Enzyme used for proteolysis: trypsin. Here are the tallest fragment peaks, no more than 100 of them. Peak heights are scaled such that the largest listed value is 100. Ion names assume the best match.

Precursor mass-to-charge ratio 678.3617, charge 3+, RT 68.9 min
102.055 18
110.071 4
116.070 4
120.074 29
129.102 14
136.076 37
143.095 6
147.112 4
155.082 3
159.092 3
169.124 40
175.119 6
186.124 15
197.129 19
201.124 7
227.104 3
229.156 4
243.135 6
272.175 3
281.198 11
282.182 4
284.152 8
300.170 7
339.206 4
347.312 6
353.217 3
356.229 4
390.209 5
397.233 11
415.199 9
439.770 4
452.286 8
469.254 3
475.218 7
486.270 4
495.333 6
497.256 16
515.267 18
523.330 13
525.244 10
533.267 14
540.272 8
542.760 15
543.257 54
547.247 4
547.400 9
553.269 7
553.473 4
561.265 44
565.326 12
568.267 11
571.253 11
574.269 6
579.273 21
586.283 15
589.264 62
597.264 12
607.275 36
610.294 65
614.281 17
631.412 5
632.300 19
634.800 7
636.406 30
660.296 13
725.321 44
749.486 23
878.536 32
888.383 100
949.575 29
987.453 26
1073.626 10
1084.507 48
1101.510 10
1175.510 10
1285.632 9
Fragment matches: imm E at 102.055 | imm Y at 136.076 | y1 at 175.119 | internal PAL at 282.182 | b4 at 353.217 | y3 at 390.209 | internal PALGL at 452.286 | internal PVYD at 475.218 | b6 at 523.330 | y9(2+) at 542.760 | y4 at 553.269 | y5 at 610.294 | b7 at 636.406 | y6 at 725.321 | b8 at 749.486 | b9 at 878.536 | y7 at 888.383 | b10 at 949.575 | y8 at 987.453 | y9 at 1084.507
Candidates, best first:
1) APALGLLLEAPVYDGYNTR (prob. 99%)
Modifications: none; Chemical formula: C93H145N23O28; Matched intensity: 42%; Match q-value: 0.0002; Measured neutral mass: 2032.063 Da